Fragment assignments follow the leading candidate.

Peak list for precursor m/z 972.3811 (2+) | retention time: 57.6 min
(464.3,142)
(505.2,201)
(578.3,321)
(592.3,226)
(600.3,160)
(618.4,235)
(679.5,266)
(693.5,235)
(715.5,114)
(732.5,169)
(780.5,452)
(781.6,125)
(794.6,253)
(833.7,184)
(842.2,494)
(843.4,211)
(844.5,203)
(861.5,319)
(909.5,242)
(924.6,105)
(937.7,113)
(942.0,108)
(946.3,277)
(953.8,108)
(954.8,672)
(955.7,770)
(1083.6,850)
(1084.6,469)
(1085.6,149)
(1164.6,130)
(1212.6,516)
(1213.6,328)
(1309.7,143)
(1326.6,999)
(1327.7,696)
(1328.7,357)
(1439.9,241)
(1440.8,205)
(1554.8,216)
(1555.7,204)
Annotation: 464.3 -> y3, 505.2 -> b4, 578.3 -> y4, 600.3 -> b5-H2O, 618.4 -> b5, 679.5 -> y5, 715.5 -> b6-NH3, 732.5 -> b6, 780.5 -> y6, 781.6 -> y6 iso1, 842.2 -> y13^2+, 861.5 -> b7, 1083.6 -> y8, 1084.6 -> y8 iso1, 1164.6 -> b9, 1212.6 -> y9, 1213.6 -> y9 iso1, 1309.7 -> y10-NH3, 1326.6 -> y10, 1327.7 -> y10 iso1, 1439.9 -> y11, 1440.8 -> y11 iso1, 1554.8 -> y12, 1555.7 -> y12 iso1
Possible sequences:
  TC(+57.02)QDINEC(+57.02)E(+14.02)TTNEC(+57.02)R (prob. 85%)
  TC(+57.02)QDINEC(+57.02)ETTNE(+14.02)C(+57.02)R (prob. 5%)
Molecular formula: C72H118N24O33S3 | Calculated mass: 1942.7455 Da | Error: +1.1 ppm | Backbone bonds with an ion: 10 of 14 | Source protein: EGF-containing fibulin-like extracellular matrix protein 1 (EFEMP1, Q12805) | Observed mass: 1942.748 Da

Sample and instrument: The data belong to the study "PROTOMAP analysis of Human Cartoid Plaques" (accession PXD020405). The sample analysed here came from Homo sapiens. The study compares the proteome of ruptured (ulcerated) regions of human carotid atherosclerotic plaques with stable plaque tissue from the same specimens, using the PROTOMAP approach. Sample details: material: carotid atherosclerotic plaque tissue; clinical group: carotid atherosclerosis; method: SDS-PAGE in-gel tryptic digest, label-free LC-MS/MS; fraction: gel band 9. Digested with trypsin. Which fragmentation method? CID. Fragment m/z values are accurate only to about 0.5.